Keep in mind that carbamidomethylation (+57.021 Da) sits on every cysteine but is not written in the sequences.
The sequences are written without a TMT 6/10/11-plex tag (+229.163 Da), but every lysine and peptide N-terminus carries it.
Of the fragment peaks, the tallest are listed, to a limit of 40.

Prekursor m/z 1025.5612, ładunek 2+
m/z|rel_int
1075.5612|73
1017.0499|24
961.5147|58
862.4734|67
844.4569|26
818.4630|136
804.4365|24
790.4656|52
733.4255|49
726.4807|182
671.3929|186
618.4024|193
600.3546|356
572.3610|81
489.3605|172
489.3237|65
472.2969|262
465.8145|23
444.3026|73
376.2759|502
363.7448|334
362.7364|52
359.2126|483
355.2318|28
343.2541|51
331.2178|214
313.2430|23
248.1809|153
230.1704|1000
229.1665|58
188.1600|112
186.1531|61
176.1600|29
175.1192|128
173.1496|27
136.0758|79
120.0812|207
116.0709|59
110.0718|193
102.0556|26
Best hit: ELQAFE[Methyl]NIEDEIK (strong, 90%)
Modifications: methylation on E6
Molecular formula: C86[13C]8H150N18[15N]2O30
Monoisotopic mass: 2049.1036 Da
Observed mass: 2049.108 Da
Order not fixed by the main ion series: none
Peak identities:
  102.0556 imm. E
  120.0812 imm. F
  230.1704 cleaved tag
  331.2178 a(1)
  359.2126 b(1)
  376.2759 y(1)
  444.3026 a(2)
  472.2969 b(2)
  489.3605 y(2)
  572.3610 a(3)
  600.3546 b(3)
  618.4024 y(3)
  671.3929 b(4)
  733.4255 y(4)
  790.4656 a(5)
  818.4630 b(5)
  844.4569 y(5)-H2O
  862.4734 y(5)
  961.5147 b(6)
  1017.0499 precursor-NH3(2+)
  1075.5612 b(7)

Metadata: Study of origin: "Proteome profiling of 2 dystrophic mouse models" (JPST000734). Sampled organism(s): Mus musculus. Conditions of this sample: strain: C57BL/6 background; material: tibialis anterior muscle; health: mixed: healthy and Duchenne muscular dystrophy models; time: 16 weeks of age; multiplexed genotypes: wild type, mdx, mdx52 (3 mice each); fraction: IEF fraction 19. Protease used: trypsin. These are HCD spectra acquired on Q Exactive.